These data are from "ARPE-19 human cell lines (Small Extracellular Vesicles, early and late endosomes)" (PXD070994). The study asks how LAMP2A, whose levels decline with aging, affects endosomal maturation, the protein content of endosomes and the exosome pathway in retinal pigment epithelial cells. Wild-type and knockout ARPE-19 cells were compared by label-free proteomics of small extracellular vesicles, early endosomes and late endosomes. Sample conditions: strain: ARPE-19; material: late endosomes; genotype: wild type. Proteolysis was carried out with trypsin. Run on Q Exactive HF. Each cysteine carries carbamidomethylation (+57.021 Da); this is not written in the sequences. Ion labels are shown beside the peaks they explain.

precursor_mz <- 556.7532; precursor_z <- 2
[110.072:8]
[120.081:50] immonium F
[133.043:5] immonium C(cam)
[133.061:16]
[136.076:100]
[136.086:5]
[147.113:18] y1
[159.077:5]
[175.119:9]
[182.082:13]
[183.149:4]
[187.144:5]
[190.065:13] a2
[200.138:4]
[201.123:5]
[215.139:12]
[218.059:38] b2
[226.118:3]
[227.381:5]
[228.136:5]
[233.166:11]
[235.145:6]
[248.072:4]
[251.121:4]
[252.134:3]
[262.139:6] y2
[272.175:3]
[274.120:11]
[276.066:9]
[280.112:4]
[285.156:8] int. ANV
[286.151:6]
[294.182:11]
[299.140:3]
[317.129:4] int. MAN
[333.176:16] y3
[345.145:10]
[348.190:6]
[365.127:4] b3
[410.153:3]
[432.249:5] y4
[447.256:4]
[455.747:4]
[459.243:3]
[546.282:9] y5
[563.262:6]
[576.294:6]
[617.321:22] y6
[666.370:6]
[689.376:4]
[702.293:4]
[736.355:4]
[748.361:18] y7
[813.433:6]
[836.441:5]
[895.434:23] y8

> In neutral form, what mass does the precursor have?
With 1.00728 as the proton mass, (m/z − 1.00728) × 2 = 1111.492 Da.

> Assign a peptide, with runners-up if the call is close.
{"GCFMANVADK": 0.90}

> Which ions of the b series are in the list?
b2 and b3.

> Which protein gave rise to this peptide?
D-glucuronyl C5-epimerase (GLCE, O94923), residues 255 to 264.

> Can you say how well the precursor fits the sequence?
Theory gives m/z 556.7468; the error is then +11.5 ppm.